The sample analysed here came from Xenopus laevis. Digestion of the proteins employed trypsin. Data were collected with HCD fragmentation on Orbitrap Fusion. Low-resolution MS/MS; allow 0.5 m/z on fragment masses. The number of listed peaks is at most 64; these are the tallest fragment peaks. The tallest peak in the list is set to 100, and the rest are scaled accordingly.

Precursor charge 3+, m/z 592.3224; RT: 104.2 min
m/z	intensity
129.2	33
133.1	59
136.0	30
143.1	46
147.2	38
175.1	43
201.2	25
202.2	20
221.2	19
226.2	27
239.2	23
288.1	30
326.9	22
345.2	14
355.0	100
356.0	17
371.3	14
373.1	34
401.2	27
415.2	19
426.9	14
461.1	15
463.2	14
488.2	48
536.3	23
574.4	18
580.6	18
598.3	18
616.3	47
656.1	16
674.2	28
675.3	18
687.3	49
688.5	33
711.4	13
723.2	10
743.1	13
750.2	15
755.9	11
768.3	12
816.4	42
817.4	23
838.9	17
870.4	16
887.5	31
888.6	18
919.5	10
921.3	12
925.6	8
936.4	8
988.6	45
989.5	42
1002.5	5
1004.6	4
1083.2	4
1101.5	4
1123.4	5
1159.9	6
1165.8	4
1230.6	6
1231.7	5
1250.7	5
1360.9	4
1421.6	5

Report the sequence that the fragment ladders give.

The precursor is at m/z 592.3224, its charge is 3+, and its neutral mass is 1773.945 Da.

The y ions, taken from the C-terminus, build up from water plus a proton (19.018):
y1 175.1: +156.1 = R
y2 288.1: +113.0 = L/I
y3 401.2: +113.1 = L/I
y4 488.2: +87.0 = S
y5 616.3: +128.1 = K/Q
y6 687.3: +71.0 = A
y7 816.4: +129.1 = E
y8 887.5: +71.1 = A
y9 988.6: +101.1 = T
y10 1101.5: +112.9 = L/I
Beyond the last y ion, up to the whole peptide (MH+): 673.5 = an unread stretch

Reading, N- to C-terminus: <673.5>LTAEA(K/Q)SLLR (unresolved stretches are given as masses). Read L as L or I.

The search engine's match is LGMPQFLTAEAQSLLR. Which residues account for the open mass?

The gap of 673.5 is LGMPQF, calculated 673.326.
Whole peptide: calculated 1773.945 Da, measured 1773.945.

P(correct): 99%
Ions assigned: 175.1 is y1 | 288.1 is y2 | 401.2 is y3 | 201.2 is y3²⁺ | 488.2 is y4 | 616.3 is y5 | 687.3 is y6 | 816.4 is y7 | 887.5 is y8 | 988.6 is y9 | 1101.5 is y10 | 674.2 is b6 | 580.6 is b11²⁺ | 598.3 is y5-H2O | 1230.6 is y11-H2O | 143.1 is a2 | 870.4 is b8-H2O or y8-NH3 | 817.4 is y7 M+1 | 888.6 is y8 M+1 | 1231.7 is y11-H2O M+1